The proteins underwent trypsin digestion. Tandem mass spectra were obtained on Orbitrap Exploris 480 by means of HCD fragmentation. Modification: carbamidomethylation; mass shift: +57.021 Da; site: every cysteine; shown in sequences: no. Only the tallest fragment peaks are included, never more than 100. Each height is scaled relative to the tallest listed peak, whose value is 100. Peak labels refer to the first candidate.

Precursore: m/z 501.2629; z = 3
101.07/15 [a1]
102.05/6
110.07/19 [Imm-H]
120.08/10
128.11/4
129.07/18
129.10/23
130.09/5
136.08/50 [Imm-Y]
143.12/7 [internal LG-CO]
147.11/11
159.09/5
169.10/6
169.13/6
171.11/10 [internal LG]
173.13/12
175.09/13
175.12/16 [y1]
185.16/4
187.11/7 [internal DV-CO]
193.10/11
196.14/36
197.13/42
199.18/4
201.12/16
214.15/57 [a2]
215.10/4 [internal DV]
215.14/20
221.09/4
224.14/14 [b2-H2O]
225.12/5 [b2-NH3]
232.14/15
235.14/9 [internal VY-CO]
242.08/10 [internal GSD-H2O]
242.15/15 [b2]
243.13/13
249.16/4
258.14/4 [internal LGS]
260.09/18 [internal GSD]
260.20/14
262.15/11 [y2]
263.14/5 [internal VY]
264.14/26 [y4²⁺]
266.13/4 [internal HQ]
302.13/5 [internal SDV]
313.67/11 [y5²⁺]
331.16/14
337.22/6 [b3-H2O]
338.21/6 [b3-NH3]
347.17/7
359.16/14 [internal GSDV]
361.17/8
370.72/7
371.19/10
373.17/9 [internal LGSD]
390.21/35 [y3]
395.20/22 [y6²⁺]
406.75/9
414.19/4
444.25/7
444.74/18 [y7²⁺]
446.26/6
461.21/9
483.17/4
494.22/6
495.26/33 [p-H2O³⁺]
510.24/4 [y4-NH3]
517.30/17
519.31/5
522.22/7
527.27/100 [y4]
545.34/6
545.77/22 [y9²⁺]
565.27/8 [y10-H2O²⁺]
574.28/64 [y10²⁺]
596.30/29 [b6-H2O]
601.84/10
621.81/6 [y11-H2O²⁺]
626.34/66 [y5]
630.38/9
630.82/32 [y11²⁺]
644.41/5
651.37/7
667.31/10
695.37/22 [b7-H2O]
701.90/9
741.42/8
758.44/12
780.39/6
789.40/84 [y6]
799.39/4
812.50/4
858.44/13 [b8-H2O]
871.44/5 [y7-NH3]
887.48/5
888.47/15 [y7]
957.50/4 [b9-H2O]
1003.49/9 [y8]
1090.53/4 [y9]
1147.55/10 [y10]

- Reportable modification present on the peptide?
  None to report.

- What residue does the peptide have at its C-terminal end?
  Residue: arginine (R).

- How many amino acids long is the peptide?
  13 amino acid residues.

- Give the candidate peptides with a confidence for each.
  QILGSDVYVHQSR - 99%

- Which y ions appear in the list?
  y1, y2, y3, y4, y5, y6, y7, y8, y9, y10 and y11.

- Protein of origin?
  Ectoine hydroxylase (ectD, D6AVN1, Streptomyces albidoflavus), residues 122 to 134; it is shared, with other genes numbering 1.

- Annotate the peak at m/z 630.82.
  The peak at m/z 630.82 is assigned to y11²⁺, which represents the last 11 residues (LGSDVYVHQSR), charge 2+.